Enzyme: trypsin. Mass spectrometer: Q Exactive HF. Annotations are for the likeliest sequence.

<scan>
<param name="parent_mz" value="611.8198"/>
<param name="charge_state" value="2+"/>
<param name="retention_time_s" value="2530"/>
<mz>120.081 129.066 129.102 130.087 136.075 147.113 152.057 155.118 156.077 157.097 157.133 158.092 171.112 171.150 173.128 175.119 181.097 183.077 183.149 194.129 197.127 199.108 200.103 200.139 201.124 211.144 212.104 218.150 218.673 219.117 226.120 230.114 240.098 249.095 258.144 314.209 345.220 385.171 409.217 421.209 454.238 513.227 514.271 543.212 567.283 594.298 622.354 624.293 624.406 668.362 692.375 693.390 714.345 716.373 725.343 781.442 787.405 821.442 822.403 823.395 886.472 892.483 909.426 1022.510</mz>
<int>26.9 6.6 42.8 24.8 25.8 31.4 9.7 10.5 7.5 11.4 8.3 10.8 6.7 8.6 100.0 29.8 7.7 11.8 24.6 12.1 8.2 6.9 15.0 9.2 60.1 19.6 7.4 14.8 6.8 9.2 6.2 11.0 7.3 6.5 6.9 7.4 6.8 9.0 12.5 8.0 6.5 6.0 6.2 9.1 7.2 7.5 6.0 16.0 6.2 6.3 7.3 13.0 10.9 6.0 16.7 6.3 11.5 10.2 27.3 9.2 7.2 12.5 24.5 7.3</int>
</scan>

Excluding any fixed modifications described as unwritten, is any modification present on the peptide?
No modifications to list.

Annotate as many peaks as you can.
- y1-H2O, 129.102
- y1-NH3, 130.087
- imm Y, 136.075
- y1, 147.113
- a2, 173.128
- b2, 201.124
- b3, 314.209
- internal PTGE, 385.171
- y3-NH3, 421.209
- y4, 567.283
- y5, 624.293
- y6, 725.343
- y7, 822.403
- y8, 909.426
- y9, 1022.510

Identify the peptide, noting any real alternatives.
1. SLISPTGEQYK | very strong, 99%

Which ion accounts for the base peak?
The ion observed at m/z 173.128 is a2. It represents the first 2 residues (SL), charge 1+, minus CO.